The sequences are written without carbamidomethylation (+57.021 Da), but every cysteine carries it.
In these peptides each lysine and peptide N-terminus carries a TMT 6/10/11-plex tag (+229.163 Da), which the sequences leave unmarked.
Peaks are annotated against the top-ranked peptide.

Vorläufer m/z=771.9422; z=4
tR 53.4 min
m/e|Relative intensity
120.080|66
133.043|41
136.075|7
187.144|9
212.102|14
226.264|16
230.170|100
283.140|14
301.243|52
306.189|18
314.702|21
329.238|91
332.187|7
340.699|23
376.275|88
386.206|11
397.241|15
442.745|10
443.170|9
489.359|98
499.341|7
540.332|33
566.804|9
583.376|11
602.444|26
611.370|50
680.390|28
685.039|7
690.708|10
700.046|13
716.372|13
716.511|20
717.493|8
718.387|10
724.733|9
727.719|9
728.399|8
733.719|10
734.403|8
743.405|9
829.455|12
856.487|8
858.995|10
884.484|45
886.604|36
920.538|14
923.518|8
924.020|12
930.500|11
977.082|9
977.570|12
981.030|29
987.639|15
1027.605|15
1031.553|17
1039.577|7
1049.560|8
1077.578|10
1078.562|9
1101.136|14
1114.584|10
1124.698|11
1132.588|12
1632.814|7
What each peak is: 376.28: y(1) | 489.36: y(2) | 602.44: y(3) | 987.64: y(7) | 1124.70: y(8) | 920.54: y(12)++ | 977.08: y(13)++ | 1027.61: y(14)++ | 1101.14: y(15)++ | 329.24: b(1) | 540.33: b(3) | 611.37: b(4) | 884.48: b(6) | 1031.55: b(7) | 859.00: b(11)++ | 923.52: b(12)++ | 981.03: b(13)++ | 1049.56: b(14)++ | 700.05: b(14)+++ | 733.72: b(15)+++ | 1114.58: b(8)-H2O | 301.24: a(1) | 583.38: a(4) | 856.49: a(6) | 212.10: int. PN | 283.14: int. PNA | 386.21: int. TLGN | 443.17: int. PNAC | 716.37: int. NKED | 120.08: imm F | 133.04: imm C(cam) | 230.17: intact tag | 924.02: b(12)++ M+1
Best match: VPNACLFTINKEDHTLGNIIK, probability 0.99
PTMs: only the fixed ones
Calculated monoisotopic mass: 3083.7410 Da
Precursor mass error: -0.4 ppm
Explained intensity: 71%
Cleavages seen: 15 of 20
Observed mass: 3083.740 Da
Order not fixed by the main ion series: P2-N3, C5-L6, N10-K11, L16-N18

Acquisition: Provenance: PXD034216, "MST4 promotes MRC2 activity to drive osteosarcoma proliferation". The sample was sourced from Homo sapiens. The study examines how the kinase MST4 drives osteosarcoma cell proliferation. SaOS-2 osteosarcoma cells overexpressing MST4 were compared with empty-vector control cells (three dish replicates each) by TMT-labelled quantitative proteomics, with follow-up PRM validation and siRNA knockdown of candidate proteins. The protein sample was treated with trypsin for digestion. How were the spectra acquired? On Orbitrap Fusion, using HCD.